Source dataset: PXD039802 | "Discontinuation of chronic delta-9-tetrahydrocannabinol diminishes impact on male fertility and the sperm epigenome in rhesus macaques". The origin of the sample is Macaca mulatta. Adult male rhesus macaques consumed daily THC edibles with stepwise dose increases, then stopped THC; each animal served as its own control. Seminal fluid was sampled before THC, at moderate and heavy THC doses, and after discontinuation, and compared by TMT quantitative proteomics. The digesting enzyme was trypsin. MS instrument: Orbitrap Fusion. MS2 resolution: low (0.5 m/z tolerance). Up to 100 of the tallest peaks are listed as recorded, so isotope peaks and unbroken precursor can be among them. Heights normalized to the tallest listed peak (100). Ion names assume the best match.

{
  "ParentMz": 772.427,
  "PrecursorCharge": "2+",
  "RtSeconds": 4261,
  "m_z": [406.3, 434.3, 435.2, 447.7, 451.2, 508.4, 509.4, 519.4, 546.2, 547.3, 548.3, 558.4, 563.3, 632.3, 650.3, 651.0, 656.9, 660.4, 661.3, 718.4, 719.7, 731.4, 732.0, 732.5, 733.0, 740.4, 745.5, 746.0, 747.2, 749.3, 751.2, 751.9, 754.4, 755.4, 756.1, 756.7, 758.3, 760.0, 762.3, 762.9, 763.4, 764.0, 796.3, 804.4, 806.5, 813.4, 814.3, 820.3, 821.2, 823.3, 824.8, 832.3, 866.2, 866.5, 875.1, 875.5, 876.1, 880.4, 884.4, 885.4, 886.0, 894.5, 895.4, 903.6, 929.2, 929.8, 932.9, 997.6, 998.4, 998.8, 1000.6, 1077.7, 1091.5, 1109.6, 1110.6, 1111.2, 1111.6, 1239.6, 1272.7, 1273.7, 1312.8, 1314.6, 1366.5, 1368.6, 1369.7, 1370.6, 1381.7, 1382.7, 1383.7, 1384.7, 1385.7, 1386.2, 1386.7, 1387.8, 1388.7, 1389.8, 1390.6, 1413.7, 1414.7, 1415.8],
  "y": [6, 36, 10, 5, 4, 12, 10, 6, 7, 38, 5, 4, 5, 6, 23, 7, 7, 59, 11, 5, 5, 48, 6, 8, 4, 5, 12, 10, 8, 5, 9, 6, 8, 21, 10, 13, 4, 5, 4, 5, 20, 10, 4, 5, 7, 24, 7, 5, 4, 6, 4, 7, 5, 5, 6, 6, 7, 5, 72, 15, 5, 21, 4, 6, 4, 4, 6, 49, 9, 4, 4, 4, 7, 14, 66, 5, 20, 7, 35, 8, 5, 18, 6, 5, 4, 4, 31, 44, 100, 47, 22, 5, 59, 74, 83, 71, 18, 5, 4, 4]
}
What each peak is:
ion	m/z
y3 +YPR	435.2
y4 +Q	563.3
y5 +S	650.3
y6 +Y	813.4
y7 +A	884.4
y8 +I	997.6
y9 +L	1110.6
b1 +(tmtpro)-E	434.3
b2 +L	547.3
b3 +I	660.4
b4 +A	731.4
b5 +Y	894.5
b7 +SQ	1109.6
b8 +Y	1272.7
y4-NH3	546.2
y6-NH3	796.3
b7-H2O	1091.5
a1	406.3
precursor-H2O^2+	763.4
b2 13C	548.3
b3 13C	661.3
y6 13C	814.3
y7 13C	885.4
b5 13C	895.4
b8 13C	1273.7
Leading candidate: (tmtpro)-ELIAYSQYPR 99%
Mods: a TMTpro tag on the N-terminus
Formula: C65[13C]7H111N15[15N]2O20
Theoretical neutral mass: 1542.8367 Da
Explained intensity: 38%
Bond coverage: 8 of 9
Precursor neutral mass: 1542.839 Da